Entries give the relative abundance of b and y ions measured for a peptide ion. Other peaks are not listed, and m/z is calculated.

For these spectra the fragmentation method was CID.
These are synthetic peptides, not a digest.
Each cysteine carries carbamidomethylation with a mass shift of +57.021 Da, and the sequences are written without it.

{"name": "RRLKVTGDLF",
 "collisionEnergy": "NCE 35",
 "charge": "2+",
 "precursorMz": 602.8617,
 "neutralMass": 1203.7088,
 "mz_array": [279.170, 313.210, 327.232, 377.756, 390.219, 394.197, 406.267, 426.294, 446.761, 451.219, 463.780, 520.322, 524.811, 552.266, 554.389, 651.335, 653.457, 754.505, 779.430, 811.526, 892.514, 926.553, 1039.637, 1048.615],
 "intensity_array": [1, 1, 1, 1, 1, 1, 2, 1, 3, 1, 100, 10, 1, 1, 3, 1, 1, 1, 1, 1, 1, 1, 1, 1],
 "annotation": ["y2", "b2", "b5++", "b6++", "y7++", "y3", "b7++", "b3", "y8++", "y4", "b8++", "b9++", "y9++", "y5", "b4", "y6", "b5", "b6", "y7", "b7", "y8", "b8", "b9", "y9"]}

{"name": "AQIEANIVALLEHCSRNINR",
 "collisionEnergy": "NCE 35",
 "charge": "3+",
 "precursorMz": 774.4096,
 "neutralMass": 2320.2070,
 "mz_array": [258.648, 313.187, 336.699, 380.215, 402.246, 442.230, 460.230, 513.267, 516.289, 528.759, 593.281, 627.310, 649.823, 672.390, 701.888, 706.365, 740.394, 741.883, 759.422, 791.418, 825.419, 839.462, 847.960, 903.470, 904.981, 910.499, 919.453, 960.491, 1023.583, 1056.512, 1074.055, 1125.592, 1136.667, 1185.554, 1265.710, 1298.638, 1402.769],
 "intensity_array": [4, 24, 1, 4, 2, 13, 5, 10, 11, 14, 14, 11, 34, 6, 21, 14, 21, 37, 30, 93, 6, 8, 30, 7, 100, 6, 6, 5, 51, 7, 6, 7, 3, 1, 2, 1, 4],
 "annotation": ["y4++", "b3", "y5++", "y6++", "y3", "b4", "y7++", "b5", "y4", "y8++", "y9++", "b6", "y10++", "y5", "b13++", "y11++", "b7", "y12++", "y6", "y13++", "b15++", "b8", "y14++", "b16++", "y15++", "b9", "y7", "b17++", "b10", "y8", "b19++", "y19++", "b11", "y9", "b12", "y10", "b13"]}

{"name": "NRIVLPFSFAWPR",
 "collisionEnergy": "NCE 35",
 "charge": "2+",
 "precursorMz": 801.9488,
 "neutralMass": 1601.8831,
 "mz_array": [271.151, 272.172, 347.224, 382.198, 384.235, 458.251, 464.274, 483.304, 504.259, 529.288, 560.801, 573.327, 596.388, 610.335, 666.367, 666.877, 676.357, 693.441, 714.893, 744.927, 763.389, 840.509, 910.457, 927.541, 1007.510, 1074.609, 1120.594, 1145.647, 1219.662, 1331.726, 1332.746, 1428.779, 1488.847],
 "intensity_array": [10, 10, 1, 1, 3, 6, 3, 7, 3, 13, 4, 2, 20, 3, 41, 41, 5, 3, 6, 23, 11, 5, 6, 6, 100, 8, 35, 34, 38, 39, 70, 5, 1],
 "annotation": ["b2", "y2", "b6++", "y6++", "b3", "y3", "b8++", "b4", "y8++", "y4", "y9++", "b10++", "b5", "y10++", "b11++", "y11++", "y5", "b6", "b12++", "y12++", "y6", "b7", "y7", "b8", "y8", "b9", "y9", "b10", "y10", "b11", "y11", "b12", "y12"]}

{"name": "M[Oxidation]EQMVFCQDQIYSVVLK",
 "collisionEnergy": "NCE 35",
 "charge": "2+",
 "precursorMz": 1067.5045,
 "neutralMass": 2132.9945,
 "mz_array": [359.265, 405.144, 458.334, 475.289, 536.184, 545.366, 635.253, 676.848, 708.429, 750.382, 782.321, 799.916, 821.513, 865.436, 929.466, 942.352, 949.572, 993.987, 1070.410, 1185.437, 1192.657, 1313.496, 1352.688, 1426.580, 1499.756, 1589.643, 1598.825, 1676.675, 1729.865, 1775.744, 1857.924, 1874.812, 1987.896],
 "intensity_array": [11, 13, 3, 1, 13, 11, 21, 1, 24, 2, 18, 2, 9, 2, 10, 7, 13, 1, 1, 6, 23, 4, 57, 14, 100, 10, 19, 3, 10, 9, 2, 7, 1],
 "annotation": ["y3", "b3", "y4", "y8++", "b4", "y5", "b5", "y11++", "y6", "y12++", "b6", "y13++", "y7", "y14++", "y15++", "b7", "y8", "y16++", "b8", "b9", "y10", "b10", "y11", "b11", "y12", "b12", "y13", "b13", "y14", "b14", "y15", "b15", "b16"]}

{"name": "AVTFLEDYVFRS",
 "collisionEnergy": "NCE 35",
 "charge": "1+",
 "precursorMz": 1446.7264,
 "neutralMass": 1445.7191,
 "mz_array": [409.219, 419.229, 508.288, 532.313, 661.356, 671.351, 776.383, 786.378, 915.421, 939.446, 1028.505, 1038.514, 1175.573, 1185.583, 1276.621, 1341.684],
 "intensity_array": [1, 1, 3, 1, 3, 100, 4, 20, 2, 6, 1, 2, 4, 1, 1, 3],
 "annotation": ["y3", "b4", "y4", "b5", "b6", "y5", "b7", "y6", "y7", "b8", "y8", "b9", "y9", "b10", "y10", "b11"]}

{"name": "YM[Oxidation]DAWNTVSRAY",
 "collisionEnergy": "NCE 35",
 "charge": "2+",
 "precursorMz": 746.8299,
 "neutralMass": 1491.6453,
 "mz_array": [253.118, 311.106, 409.219, 426.133, 496.251, 497.170, 498.749, 591.781, 595.320, 620.774, 656.293, 665.298, 683.249, 696.367, 797.292, 810.410, 898.340, 996.490, 997.408, 1067.527, 1084.440, 1182.554, 1240.542, 1311.579, 1329.589],
 "intensity_array": [2, 11, 18, 15, 64, 30, 1, 1, 19, 47, 100, 10, 23, 23, 11, 50, 6, 44, 30, 18, 3, 42, 5, 2, 1],
 "annotation": ["y2", "b2", "y3", "b3", "y4", "b4", "y8++", "y10++", "y5", "b10++", "b11++", "y11++", "b5", "y6", "b6", "y7", "b7", "y8", "b8", "y9", "b9", "y10", "b10", "b11", "y11"]}

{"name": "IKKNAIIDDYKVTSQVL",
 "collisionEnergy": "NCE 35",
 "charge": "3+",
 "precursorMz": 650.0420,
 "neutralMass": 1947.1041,
 "mz_array": [231.170, 242.186, 334.726, 359.229, 370.281, 391.268, 446.261, 448.782, 469.271, 484.324, 506.295, 526.785, 547.309, 584.298, 587.827, 640.840, 668.445, 697.382, 701.409, 751.932, 774.472, 781.529, 789.922, 795.448, 853.970, 859.478, 896.556, 909.012, 918.017, 937.535, 1011.583, 1052.562, 1167.589, 1174.647, 1280.673, 1393.757, 1401.810],
 "intensity_array": [3, 1, 1, 1, 1, 2, 2, 4, 1, 1, 5, 1, 1, 10, 3, 3, 2, 1, 4, 16, 2, 1, 1, 4, 6, 100, 1, 71, 2, 1, 1, 1, 2, 1, 1, 1, 1],
 "annotation": ["y2", "b2", "b6++", "y3", "b3", "b7++", "y4", "b8++", "y8++", "b4", "b9++", "y9++", "y5", "y10++", "b10++", "y11++", "b6", "y12++", "b12++", "b13++", "y7", "b7", "y14++", "b14++", "y15++", "b15++", "b8", "b16++", "y16++", "y8", "b9", "y9", "y10", "b10", "y11", "y12", "b12"]}

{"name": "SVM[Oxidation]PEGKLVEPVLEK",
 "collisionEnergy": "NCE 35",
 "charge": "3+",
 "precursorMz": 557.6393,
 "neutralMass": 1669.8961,
 "mz_array": [187.108, 195.123, 276.155, 293.184, 334.143, 357.705, 373.181, 389.239, 407.239, 431.196, 479.257, 488.308, 543.779, 556.340, 560.238, 585.361, 592.305, 617.260, 620.861, 641.839, 669.387, 698.381, 714.403, 742.905, 745.355, 762.903, 792.439, 813.472, 858.439, 926.556, 957.507, 1054.651, 1086.550, 1111.672, 1240.715, 1282.671],
 "intensity_array": [5, 1, 1, 2, 12, 1, 1, 1, 1, 1, 6, 1, 3, 1, 1, 9, 1, 1, 2, 1, 77, 2, 9, 100, 3, 1, 1, 3, 2, 2, 1, 1, 1, 1, 1, 1],
 "annotation": ["b2", "y3++", "y2", "y5++", "b3", "y6++", "b7++", "y3", "y7++", "b4", "b9++", "y4", "b10++", "y10++", "b5", "y5", "b11++", "b6", "y11++", "b12++", "y12++", "b13++", "y6", "y13++", "b7", "b14++", "y14++", "y7", "b8", "y8", "b9", "y9", "b10", "y10", "y11", "b12"]}

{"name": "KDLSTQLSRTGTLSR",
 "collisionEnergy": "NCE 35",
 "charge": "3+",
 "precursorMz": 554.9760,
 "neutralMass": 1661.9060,
 "mz_array": [175.119, 179.110, 188.121, 238.645, 244.129, 262.151, 267.156, 273.150, 337.179, 357.213, 375.235, 395.730, 437.237, 439.246, 444.245, 476.283, 495.788, 515.288, 533.304, 545.293, 559.817, 565.812, 594.323, 610.341, 634.352, 644.846, 653.857, 673.352, 701.388, 710.399, 744.904, 767.913, 786.436, 790.453, 873.468, 877.485, 990.569, 1029.569, 1118.628, 1130.616, 1219.675, 1288.686],
 "intensity_array": [1, 1, 1, 1, 2, 1, 1, 1, 1, 2, 1, 1, 1, 4, 1, 1, 3, 3, 5, 3, 2, 2, 1, 9, 3, 2, 26, 1, 7, 87, 2, 100, 1, 1, 1, 1, 1, 1, 1, 1, 1, 1],
 "annotation": ["y1", "b3++", "y3++", "y4++", "b2", "y2", "y5++", "b5++", "b6++", "b3", "y3", "y7++", "b8++", "y8++", "b4", "y4", "y9++", "b9++", "y5", "b5", "y10++", "b10++", "b11++", "y11++", "y6", "b12++", "y12++", "b6", "b13++", "y13++", "b14++", "y14++", "b7", "y7", "b8", "y8", "y9", "b9", "y10", "b10", "y11", "b12"]}

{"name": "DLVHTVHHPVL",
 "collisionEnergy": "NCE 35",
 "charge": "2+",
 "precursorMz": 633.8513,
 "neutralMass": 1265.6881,
 "mz_array": [229.118, 231.170, 328.187, 328.223, 333.184, 351.208, 465.246, 465.282, 470.243, 470.262, 518.770, 519.796, 566.293, 568.304, 576.338, 602.341, 665.362, 701.409, 802.421, 802.457, 939.480, 939.516, 1036.532, 1038.584, 1135.601, 1151.668],
 "intensity_array": [7, 3, 34, 34, 1, 1, 23, 23, 54, 54, 14, 28, 12, 82, 32, 23, 9, 11, 59, 59, 100, 100, 1, 3, 1, 1],
 "annotation": ["b2", "y2", "b3", "y3", "b6++", "y6++", "b4", "y4", "b8++", "y8++", "b9++", "y9++", "b5", "b10++", "y10++", "y5", "b6", "y6", "b7", "y7", "b8", "y8", "b9", "y9", "b10", "y10"]}

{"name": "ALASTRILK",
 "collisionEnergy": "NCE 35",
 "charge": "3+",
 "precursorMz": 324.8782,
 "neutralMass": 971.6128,
 "mz_array": [147.113, 185.128, 187.144, 256.166, 260.197, 300.677, 315.719, 343.198, 357.219, 359.235, 373.281, 394.753, 413.761, 444.245, 451.295, 529.382, 600.346, 630.430, 713.430, 717.462],
 "intensity_array": [1, 12, 1, 1, 1, 1, 1, 1, 1, 5, 1, 100, 1, 1, 8, 1, 1, 1, 1, 1],
 "annotation": ["y1", "b2", "y3++", "b3", "y2", "b6++", "y5++", "b4", "b7++", "y6++", "y3", "y7++", "b8++", "b5", "y8++", "y4", "b6", "y5", "b7", "y6"]}

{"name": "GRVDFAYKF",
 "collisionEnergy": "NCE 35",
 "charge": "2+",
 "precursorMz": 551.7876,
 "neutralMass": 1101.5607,
 "mz_array": [166.086, 214.130, 288.150, 294.181, 313.198, 323.669, 338.179, 405.201, 428.225, 445.226, 457.245, 469.248, 523.277, 528.282, 575.294, 646.331, 675.350, 790.377, 809.394, 889.445, 937.489],
 "intensity_array": [2, 1, 1, 11, 1, 1, 1, 1, 17, 1, 5, 2, 1, 3, 5, 34, 10, 1, 100, 1, 11],
 "annotation": ["y1", "b2", "b5++", "y2", "b3", "b6++", "y5++", "b7++", "b4", "y7++", "y3", "b8++", "y8++", "y4", "b5", "b6", "y5", "y6", "b7", "y7", "b8"]}